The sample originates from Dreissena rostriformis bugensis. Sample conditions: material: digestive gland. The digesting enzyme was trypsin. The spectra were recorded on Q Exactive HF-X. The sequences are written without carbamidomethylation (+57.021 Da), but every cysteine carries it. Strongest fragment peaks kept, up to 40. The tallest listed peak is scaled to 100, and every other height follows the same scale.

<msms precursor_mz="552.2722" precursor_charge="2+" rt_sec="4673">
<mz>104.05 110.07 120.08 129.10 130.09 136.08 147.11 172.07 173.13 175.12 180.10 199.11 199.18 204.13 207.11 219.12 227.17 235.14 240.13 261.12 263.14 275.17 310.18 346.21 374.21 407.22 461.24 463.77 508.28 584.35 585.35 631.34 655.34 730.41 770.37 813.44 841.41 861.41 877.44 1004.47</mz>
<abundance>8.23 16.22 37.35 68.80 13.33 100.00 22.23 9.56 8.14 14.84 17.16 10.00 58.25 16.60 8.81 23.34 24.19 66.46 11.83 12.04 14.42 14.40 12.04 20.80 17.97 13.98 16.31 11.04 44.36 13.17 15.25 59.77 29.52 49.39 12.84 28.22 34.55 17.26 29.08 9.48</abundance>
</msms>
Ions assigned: 147.11: y1 +K; 310.18: y2 +Y; 508.28: y4 +PT; 655.34: y5 +F; 770.37: y6 +D; 841.41: y7 +A; 1004.47: y8 +Y; 263.14: b2 +VY; 129.10: y1-H2O; 130.09: y1-NH3; 235.14: a2; 120.08: F immonium; 136.08: Y immonium
Best candidate: VYADFPTYK (99%)
Modified residues: none | Calculated mass: 1102.5335 Da | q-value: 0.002 | Observed mass: 1102.530 Da | Cleavage: one end was not made by the enzyme